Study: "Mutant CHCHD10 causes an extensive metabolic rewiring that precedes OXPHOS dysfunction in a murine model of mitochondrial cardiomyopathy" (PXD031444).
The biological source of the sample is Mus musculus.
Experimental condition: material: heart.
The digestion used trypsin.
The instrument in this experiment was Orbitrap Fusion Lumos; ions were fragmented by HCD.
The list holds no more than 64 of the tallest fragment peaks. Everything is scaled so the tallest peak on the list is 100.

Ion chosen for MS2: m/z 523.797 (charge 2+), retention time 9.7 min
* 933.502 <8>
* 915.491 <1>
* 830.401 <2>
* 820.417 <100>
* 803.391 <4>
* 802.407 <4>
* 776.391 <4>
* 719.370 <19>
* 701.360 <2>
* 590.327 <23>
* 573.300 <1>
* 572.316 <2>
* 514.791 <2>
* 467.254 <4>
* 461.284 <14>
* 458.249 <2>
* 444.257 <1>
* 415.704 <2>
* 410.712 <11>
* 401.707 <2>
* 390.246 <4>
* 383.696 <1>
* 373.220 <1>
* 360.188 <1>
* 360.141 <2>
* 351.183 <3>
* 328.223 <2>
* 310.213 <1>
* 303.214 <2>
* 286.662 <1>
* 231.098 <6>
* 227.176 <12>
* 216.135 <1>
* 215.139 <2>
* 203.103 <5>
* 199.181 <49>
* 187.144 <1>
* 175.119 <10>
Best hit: LTLEMQRR 90%
PTMs: none
Formula: C43H79N15O13S
Matched intensity: 27%
Bonds covered: 5 of 7
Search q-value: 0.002
Protein: Proline dehydrogenase 1, mitochondrial (Prodh, Q9WU79)
Position in protein: 392-399
Order taken from the database: M5-R7
Matched peaks:
175.119  y1
187.144  a2
215.139  b2
310.213  b3-18
328.223  b3
351.183  y5-18^2+
360.188  y5^2+
458.249  y7-18^2+
467.254  y7^2+
514.791  p-18^2+
572.316  y4-18
573.300  y4-17
590.327  y4
701.360  y5-18
719.370  y5
915.491  y7-18
933.502  y7